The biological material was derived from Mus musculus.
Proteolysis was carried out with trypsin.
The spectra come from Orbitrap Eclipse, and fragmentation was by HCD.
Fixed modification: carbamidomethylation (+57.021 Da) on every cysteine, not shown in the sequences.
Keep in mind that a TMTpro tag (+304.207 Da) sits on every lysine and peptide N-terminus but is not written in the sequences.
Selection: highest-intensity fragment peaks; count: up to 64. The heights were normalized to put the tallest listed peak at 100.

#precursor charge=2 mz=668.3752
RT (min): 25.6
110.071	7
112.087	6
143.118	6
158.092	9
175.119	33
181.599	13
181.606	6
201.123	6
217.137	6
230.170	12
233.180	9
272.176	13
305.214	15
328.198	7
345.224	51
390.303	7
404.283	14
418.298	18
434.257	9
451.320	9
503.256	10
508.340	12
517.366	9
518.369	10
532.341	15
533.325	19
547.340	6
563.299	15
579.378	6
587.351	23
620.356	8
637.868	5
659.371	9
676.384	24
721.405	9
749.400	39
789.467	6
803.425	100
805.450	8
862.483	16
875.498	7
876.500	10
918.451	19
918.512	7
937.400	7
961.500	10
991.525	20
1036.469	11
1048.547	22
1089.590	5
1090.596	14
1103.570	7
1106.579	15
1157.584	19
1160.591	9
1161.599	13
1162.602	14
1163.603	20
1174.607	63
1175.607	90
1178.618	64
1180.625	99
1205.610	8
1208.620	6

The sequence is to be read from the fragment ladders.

The neutral mass is 1334.736 Da for the 2+ precursor at m/z 668.3752.

y series, reading in from the C-terminus, initial value water plus a proton (19.018):
y1 175.119: +156.101 = R
y3 345.224: +170.105 = possibly A + V, or G + L/I (order not shown)
y5 587.351: +242.127 = possibly E + L/I (order not shown)
y7 803.425: +216.074 = possibly D + T, or E + S (order not shown)
y8 918.451: +115.026 = D
Going from the last y ion to the whole peptide (MH+): 417.29 = L/I with the terminal +304.21

From a start of one proton (1.007), the b ions read from the N-terminal end:
b1 418.298: +417.291 = L/I with the terminal +304.21
b2 533.325: +115.027 = D
b3 620.356: +87.031 = S
b4 749.400: +129.044 = E
b5 862.483: +113.083 = L/I
b6 991.525: +129.042 = E
b7 1048.547: +57.022 = G
MH+ less water exceeds the last b ion by 269.19, corresponding to possibly L/I + R (order not shown)

From b 1048.547, y 175.119 and the neutral mass: 113.08 = L/I

With a calculated mass of 1334.737 Da, LDSELEGIR is the matched peptide. The mass differences alone cannot distinguish L from I.

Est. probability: 99%
Fragment annotation:
y7	803.425
y3	345.224
b4	749.400
y1	175.119
y5	587.351
b7	1048.547
b6	991.525
b2	533.325
y8	918.451
b1	418.298
b5	862.483
cleaved tag	305.214
p-H2O^2+	659.371
y1-NH3	158.092
a4	721.405
b3	620.356
a1	390.303
y3-NH3	328.198
R-NH3 immonium	112.087